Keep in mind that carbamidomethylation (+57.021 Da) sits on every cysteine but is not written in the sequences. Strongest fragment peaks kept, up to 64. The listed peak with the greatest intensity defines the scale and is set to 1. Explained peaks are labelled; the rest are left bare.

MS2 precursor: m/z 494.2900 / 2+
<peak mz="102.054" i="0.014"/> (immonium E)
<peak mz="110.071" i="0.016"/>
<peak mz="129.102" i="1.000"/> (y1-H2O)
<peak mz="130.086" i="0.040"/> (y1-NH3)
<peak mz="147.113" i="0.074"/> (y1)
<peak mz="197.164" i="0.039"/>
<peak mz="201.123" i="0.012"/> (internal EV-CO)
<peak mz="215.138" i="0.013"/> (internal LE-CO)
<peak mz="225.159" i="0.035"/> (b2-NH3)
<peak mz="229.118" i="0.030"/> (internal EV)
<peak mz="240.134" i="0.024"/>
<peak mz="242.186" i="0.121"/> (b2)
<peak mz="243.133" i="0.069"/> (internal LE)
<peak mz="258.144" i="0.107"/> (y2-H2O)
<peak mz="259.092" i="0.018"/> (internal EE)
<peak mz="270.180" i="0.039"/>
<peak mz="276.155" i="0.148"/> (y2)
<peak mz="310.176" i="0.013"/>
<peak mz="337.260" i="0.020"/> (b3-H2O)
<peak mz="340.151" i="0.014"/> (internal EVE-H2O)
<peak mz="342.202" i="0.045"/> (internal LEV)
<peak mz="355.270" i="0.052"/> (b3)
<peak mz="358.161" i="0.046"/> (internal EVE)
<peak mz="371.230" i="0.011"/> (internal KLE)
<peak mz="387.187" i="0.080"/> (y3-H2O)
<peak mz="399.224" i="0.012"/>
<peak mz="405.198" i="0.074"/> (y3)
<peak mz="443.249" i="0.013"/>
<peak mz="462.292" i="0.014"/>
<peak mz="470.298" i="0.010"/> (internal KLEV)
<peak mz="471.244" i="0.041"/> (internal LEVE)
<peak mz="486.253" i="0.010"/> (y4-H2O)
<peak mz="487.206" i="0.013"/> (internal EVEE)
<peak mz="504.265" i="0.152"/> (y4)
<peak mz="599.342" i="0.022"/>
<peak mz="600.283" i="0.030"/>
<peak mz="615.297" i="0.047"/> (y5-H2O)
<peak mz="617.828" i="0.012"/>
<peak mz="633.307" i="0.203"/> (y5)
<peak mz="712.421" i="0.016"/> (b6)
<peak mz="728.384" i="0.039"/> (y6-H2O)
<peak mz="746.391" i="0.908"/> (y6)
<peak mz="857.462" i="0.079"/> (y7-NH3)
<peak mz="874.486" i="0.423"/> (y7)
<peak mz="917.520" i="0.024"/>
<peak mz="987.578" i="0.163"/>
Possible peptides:
1) LKLEVEEK [0.99]
Formula: C44H78N10O15
Calculated monoisotopic mass: 986.5648 Da
Explained intensity: 90%

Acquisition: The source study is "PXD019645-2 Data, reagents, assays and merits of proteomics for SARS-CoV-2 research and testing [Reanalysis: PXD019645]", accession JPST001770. The study provides deep-scale proteomes of cell lines used in SARS-CoV-2 research (Calu-3, Caco-2, ACE2-transfected A549 and Vero E6) and follows proteome changes in Vero E6 cells on viral infection. It also builds spectral libraries for DIA and PRM assays of SARS-CoV-2 proteins. The proteins had been digested by trypsin. Instrument used: Orbitrap Fusion Lumos.